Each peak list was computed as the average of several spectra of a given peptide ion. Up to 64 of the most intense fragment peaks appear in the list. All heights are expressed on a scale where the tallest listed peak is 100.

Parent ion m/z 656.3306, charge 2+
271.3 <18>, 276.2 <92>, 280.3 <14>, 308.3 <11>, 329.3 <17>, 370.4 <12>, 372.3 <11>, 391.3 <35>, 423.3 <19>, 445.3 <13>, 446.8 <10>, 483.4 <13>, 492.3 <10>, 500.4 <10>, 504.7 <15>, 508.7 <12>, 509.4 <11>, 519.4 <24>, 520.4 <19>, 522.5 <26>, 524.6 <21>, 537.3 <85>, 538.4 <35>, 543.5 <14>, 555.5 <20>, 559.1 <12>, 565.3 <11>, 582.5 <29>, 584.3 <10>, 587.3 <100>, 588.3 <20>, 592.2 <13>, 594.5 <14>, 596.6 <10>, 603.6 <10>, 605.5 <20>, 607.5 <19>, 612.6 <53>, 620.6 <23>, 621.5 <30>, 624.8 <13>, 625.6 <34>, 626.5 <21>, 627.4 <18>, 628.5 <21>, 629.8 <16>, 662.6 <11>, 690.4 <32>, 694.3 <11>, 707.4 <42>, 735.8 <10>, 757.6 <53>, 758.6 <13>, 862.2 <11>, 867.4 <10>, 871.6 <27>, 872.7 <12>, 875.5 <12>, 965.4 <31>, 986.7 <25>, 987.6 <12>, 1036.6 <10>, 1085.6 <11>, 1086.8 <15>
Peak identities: 276.2 (y2+ +TR); 391.3 (y3+ +D); 587.3 (y5+ +PV); 757.6 (y7+ +LG); 871.6 (y8+ +N); 986.7 (y9+ +D); 1085.6 (y10+ +V); 543.5 (y10++); 555.5 (b5+); 1036.6 (b10+); 308.3 (b3-H2O+); 423.3 (b4-H2O+); 537.3 (b5-H2O+); 707.4 (b7-H2O+); 538.4 (b5-H2O+ isotope); 588.3 (y5+ isotope); 758.6 (y7+ isotope); 872.7 (y8+ isotope); 987.6 (y9+ isotope)
Candidate sequences: {"EPVDNLGPVDTR": "near certain"}
Modifications: none; Molecular formula: C55H90N16O21; Backbone bonds with an ion: 7 of 11; Residues the ladder does not order: E1-P2, L6-G7, P8-V9, T11-R12

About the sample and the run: The sample under study is from Arabidopsis thaliana. Note that fragmentation was by CID. Fragments were measured at unit resolution, so match them within 0.5 m/z.